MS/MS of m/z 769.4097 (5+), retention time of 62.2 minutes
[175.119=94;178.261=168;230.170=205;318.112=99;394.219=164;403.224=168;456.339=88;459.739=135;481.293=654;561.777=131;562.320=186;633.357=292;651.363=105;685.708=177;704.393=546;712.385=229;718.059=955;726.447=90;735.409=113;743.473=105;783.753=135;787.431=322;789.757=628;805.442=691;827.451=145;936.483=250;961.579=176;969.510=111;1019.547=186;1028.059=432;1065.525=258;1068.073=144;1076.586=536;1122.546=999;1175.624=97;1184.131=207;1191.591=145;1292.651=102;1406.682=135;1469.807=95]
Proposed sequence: [+229.1629]-FGQAATMEGIGAIGGTPPAFNRPAPGADFAPNK[+229.1629]R - 99%
Modifications: a TMT 6/10/11-plex tag on the N-terminus and a TMT 6/10/11-plex tag on K33 | Precursor error: +0.8 ppm | Share of listed intensity explained: 80% | Bond coverage: 17 of 33 | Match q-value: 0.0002 | Protein: Non-POU domain-containing octamer-binding protein (Nono, A0A8C2L8F1) | Position in protein: 436-469 | Neutral mass: 3842.012 Da
Fragment annotation: {"y_1": 175.119, "y_4": 743.473, "y_6": 961.579, "y_6^2": 481.293, "y_10^2": 651.363, "y_12": 1469.807, "y_12^2": 735.409, "y_17^2": 1028.059, "y_17^3": 685.708, "y_18^3": 718.059, "y_21^2": 1184.131, "y_21^3": 789.757, "y_22^3": 827.451, "b_3": 562.320, "b_4": 633.357, "b_5": 704.393, "b_6": 805.442, "b_7": 936.483, "b_8": 1065.525, "b_9": 1122.546, "b_11": 1292.651, "y_4-17": 726.447, "y_17-17^2": 1019.547, "y_18-17^2": 1068.073, "y_21-17^2": 1175.624, "b_6-18": 787.431, "internal MEG": 318.112, "whole tag": 230.170}

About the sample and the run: Species of origin: Cricetulus griseus. The study compares the proteomes of antibody-producing Chinese hamster lung (CHL-YN) cells, antibody-producing CHO-K1 cells and Chinese hamster lung tissue. The aim is to find which features of the fast-growing CHL-YN host come from the tissue and which are unique to the cell line. Biological triplicates of each group were TMT10plex-labelled, pooled and fractionated into 24 fractions, so each run holds all groups. Experimental condition: tmt channels: CHO-K1-IgG cells, CHL-YN-IgG cells, lung tissue (triplicates); fraction: 12. The digest was prepared with trypsin. Which instrument and fragmentation? Orbitrap Fusion Lumos and HCD.